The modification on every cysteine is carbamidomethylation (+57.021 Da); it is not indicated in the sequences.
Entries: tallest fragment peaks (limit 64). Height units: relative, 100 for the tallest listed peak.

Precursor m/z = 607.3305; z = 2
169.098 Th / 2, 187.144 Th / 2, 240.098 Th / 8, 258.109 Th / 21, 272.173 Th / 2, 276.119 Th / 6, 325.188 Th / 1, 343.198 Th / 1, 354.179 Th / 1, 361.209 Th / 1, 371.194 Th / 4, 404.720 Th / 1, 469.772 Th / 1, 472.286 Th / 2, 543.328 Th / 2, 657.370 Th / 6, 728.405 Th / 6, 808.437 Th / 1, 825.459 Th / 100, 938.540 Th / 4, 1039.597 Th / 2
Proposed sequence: SSTLPANASLPR
Match probability: 99%
Modified residues: none
Chemical formula: C51H88N16O18
Mass error: +0.2 ppm
Explained intensity: 92%
Bonds covered: 8 of 11
Precursor neutral mass: 1212.646 Da
Order not fixed by the main ion series: S9-L10, P11-R12
Peak identities:
y8	825.459
b3-H2O	258.109
y7	728.405
y6	657.370
b3	276.119
y9	938.540
b4-H2O	371.194
y2	272.173
y5	543.328
y10	1039.597
y4	472.286
internal PA	169.098
y8-NH3	808.437
y9 2+	469.772
internal PANA	354.179
y8-NH3 2+	404.720

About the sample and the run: Organisms in this study: Spodoptera frugiperda and Trichoplusia ni. Sample details: strain: High Five; material: cells; extract: tryptic peptides, high pH reversed-phase prefractionated; method: MaxQuant Andromeda peak list, HCD FTMS. Cleaved with trypsin. Peaks come from MaxQuant's processed lists, in which most multiply charged fragments are given as 1+.